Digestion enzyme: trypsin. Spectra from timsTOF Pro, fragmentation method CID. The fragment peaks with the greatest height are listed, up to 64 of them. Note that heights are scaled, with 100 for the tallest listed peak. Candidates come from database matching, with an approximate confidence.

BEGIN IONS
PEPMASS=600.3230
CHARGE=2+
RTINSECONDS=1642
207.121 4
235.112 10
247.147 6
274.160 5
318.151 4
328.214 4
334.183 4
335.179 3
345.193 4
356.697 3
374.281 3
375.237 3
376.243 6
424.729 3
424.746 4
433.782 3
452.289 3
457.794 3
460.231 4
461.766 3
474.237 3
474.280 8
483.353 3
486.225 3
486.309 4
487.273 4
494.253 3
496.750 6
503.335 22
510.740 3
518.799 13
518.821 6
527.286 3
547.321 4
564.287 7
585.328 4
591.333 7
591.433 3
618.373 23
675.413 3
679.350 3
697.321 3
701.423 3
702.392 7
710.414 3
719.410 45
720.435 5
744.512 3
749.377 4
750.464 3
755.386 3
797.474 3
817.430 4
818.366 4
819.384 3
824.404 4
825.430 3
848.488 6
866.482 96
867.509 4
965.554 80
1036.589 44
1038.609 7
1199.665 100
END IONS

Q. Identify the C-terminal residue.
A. It is arginine (R).

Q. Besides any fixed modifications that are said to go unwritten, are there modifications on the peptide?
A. No, none to report.

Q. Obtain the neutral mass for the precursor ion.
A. Neutral mass: 1198.631 Da; formula: (m/z − 1.00728) × 2.

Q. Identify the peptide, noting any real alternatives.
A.
1) YAVFTDKSIR, probability 99%

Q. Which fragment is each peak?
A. 375.237 = y3+, 503.335 = y4+, 618.373 = y5+, 719.410 = y6+, 866.482 = y7+, 965.554 = y8+, 1036.589 = y9+, 518.799 = y9++, 235.112 = b2+, 334.183 = b3+, 697.321 = b6+, 825.430 = b7+, 486.309 = y4-NH3+, 702.392 = y6-NH3+, 424.746 = y7-H2O++, 474.280 = y8-H2O++, 564.287 = b5-H2O+, 591.333 = parent-H2O++, 247.147 = internal VF

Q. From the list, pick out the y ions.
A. y3, y4, y5, y6, y7, y8 and y9.

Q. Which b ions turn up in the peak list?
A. b2, b3, b6 and b7.

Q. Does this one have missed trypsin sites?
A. It contains 1, located after K7.